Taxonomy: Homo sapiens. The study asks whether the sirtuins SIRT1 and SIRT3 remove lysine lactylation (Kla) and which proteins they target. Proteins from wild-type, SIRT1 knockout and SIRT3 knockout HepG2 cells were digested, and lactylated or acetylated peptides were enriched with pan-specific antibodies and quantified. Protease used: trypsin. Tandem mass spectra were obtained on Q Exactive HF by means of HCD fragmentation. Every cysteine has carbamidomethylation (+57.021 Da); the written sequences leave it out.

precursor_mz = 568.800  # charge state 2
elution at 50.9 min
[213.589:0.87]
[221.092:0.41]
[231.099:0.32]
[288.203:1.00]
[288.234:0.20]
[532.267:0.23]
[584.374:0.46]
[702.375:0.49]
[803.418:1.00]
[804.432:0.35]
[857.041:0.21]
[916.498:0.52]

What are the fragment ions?
288.20 (y2), 532.27 (y4), 702.38 (y5), 803.42 (y6), 916.50 (y7), 221.09 (b2)

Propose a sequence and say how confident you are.
  GYLTK(+42.01)EDLR | very high, 99%

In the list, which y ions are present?
y2, y4, y5, y6 and y7.